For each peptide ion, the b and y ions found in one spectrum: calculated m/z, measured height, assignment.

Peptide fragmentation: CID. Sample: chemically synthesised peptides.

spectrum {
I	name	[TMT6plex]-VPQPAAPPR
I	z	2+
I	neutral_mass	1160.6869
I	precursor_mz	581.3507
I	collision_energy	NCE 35
329.239  28 = b1
369.224  4 = y3
440.262  1 = y4
554.350  5 = b3
608.352  10 = y6
722.440  3 = b5
793.477  14 = b6
833.463  100 = y8
}

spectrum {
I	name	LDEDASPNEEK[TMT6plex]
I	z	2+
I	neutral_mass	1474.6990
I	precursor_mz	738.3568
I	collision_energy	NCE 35
358.161  2 = b3
376.276  10 = y1
423.232  5 = y5(2+)
466.748  3 = y6(2+)
473.188  5 = b4
502.267  1 = y7(2+)
505.318  13 = y2
544.225  9 = b5
624.301  9 = y9(2+)
631.257  21 = b6
634.361  4 = y3
681.815  1 = y10(2+)
748.404  3 = y4
842.353  1 = b8
845.457  100 = y5
932.489  38 = y6
971.395  3 = b9
1003.526  8 = y7
1100.438  5 = b10
1118.553  3 = y8
}

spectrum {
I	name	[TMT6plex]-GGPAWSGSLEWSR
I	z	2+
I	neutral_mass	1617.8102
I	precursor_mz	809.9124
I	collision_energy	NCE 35
262.151  2 = y2
287.192  14 = b1
344.213  18 = b2
441.266  5 = b3
448.230  54 = y3
512.303  42 = b4
577.273  5 = y4
690.357  9 = y5
698.382  45 = b5
777.389  65 = y6
785.414  32 = b6
834.410  22 = y7
842.436  7 = b7
921.442  61 = y8
929.468  27 = b8
1042.552  21 = b9
1107.522  37 = y9
1171.594  100 = b10
1178.559  5 = y10
1275.612  31 = y11
1332.633  18 = y12
1357.674  12 = b11
1444.706  16 = b12
}

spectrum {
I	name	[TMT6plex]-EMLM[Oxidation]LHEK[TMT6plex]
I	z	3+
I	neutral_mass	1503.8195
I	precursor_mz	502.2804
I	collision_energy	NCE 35
188.642  1 = y1(2+)
321.692  97 = y3(2+)
359.213  7 = b1
376.276  100 = y1
378.234  23 = y4(2+)
451.752  10 = y5(2+)
490.253  22 = b2
505.318  35 = y2
565.283  44 = b7(2+)
573.814  20 = y7(2+)
603.337  42 = b3
642.377  69 = y3
750.373  48 = b4
755.461  13 = y4
863.457  52 = b5
}

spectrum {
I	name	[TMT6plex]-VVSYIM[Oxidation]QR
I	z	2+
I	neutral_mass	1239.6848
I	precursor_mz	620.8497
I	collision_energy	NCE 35
329.239  100 = b1
428.307  50 = b2
791.486  100 = b5
813.392  50 = y6
912.461  100 = y7
}